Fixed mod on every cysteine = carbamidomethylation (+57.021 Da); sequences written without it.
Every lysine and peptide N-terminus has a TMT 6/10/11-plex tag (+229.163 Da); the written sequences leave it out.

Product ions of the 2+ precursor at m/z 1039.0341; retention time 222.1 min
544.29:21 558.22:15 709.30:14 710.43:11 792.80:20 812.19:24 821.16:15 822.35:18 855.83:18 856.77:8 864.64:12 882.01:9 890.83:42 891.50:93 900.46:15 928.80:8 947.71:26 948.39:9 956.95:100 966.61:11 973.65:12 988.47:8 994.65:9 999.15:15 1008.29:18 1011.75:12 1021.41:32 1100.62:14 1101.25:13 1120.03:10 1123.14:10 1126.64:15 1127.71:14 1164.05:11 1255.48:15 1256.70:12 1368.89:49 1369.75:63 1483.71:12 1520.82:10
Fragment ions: 709.30 -> y7 | 822.35 -> y8 +I | 558.22 -> b3 +LSQ | 1126.64 -> b8 | 1255.48 -> b9 +E | 1368.89 -> b10 +I
Sequence: LSQPEDQVEINTGSALF (85%) or other (15%)
Formula: C88[13C]4H146N21[15N]O32
Calculated monoisotopic mass: 2076.0578 Da
Intensity explained: 15%
Backbone bonds with an ion: 4 of 16
Protein match: Serine protease inhibitor A3L (Serpina3l, P05544)
Location: 122-138
Species: Rattus norvegicus
Cleavage: one end was not made by the enzyme

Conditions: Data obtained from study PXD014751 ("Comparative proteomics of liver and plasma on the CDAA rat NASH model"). The sample was prepared from Rattus norvegicus. Sample conditions: strain: Han Wistar (RjHan:WI); time: 12 weeks on diet; diet: CDAA and CSAA animals mixed in one TMT plex. Cleaved with trypsin. MS/MS on Orbitrap Fusion Lumos, fragmentation by CID. Fragment m/z values are accurate only to about 0.5.